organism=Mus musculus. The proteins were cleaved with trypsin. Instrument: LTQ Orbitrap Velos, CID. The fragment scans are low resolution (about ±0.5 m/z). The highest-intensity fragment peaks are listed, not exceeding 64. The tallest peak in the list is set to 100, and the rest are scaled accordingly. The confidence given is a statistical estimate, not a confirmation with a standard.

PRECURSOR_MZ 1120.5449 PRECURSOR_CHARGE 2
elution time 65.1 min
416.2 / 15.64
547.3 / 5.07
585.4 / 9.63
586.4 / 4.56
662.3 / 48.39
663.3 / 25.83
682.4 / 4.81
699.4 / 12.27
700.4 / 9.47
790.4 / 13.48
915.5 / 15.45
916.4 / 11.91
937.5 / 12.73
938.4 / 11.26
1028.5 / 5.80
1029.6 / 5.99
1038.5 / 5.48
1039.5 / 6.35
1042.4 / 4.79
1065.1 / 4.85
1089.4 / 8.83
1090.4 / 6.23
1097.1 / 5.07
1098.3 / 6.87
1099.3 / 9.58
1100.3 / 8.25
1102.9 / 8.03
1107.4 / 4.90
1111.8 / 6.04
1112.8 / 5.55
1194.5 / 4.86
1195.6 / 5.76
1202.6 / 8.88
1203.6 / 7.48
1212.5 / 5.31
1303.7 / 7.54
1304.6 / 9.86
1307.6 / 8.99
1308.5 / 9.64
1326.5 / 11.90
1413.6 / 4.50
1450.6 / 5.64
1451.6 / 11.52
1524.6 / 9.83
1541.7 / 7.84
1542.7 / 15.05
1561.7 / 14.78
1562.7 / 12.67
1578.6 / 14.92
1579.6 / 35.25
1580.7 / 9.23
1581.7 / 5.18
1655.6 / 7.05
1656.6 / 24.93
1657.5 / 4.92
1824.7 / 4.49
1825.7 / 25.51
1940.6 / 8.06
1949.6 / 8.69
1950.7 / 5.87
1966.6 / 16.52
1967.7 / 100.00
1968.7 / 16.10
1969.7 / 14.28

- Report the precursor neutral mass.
  2239.075 Da, calculated as (m/z − 1.00728) × 2.

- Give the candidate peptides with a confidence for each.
  1. (tmt)-ADMDQFTSSISENPVDVR	99%

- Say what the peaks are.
  416.2 = b2, 547.3 = b3, 585.4 = y5, 586.4 = y5 13C, 662.3 = b4, 663.3 = b4 13C, 682.4 = y6-NH3, 699.4 = y6, 790.4 = b5, 915.5 = y8, 937.5 = b6, 1028.5 = y9, 1038.5 = b7, 1107.4 = b8-H2O, 1194.5 = b9-H2O, 1195.6 = b9-NH3, 1202.6 = y11, 1203.6 = y11 13C, 1212.5 = b9, 1303.7 = y12, 1307.6 = b10-H2O, 1308.5 = b10-NH3, 1450.6 = y13, 1524.6 = b12-NH3, 1541.7 = b12, 1561.7 = y14-NH3, 1562.7 = y14-NH3 13C, 1578.6 = y14, 1655.6 = b13, 1824.7 = y16

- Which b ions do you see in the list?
  b2, b3, b4, b5, b6, b7, b9, b12 and b13.

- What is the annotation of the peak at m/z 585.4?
  m/z 585.4 is assigned as y5, that is, the last 5 residues (PVDVR), charge 1+.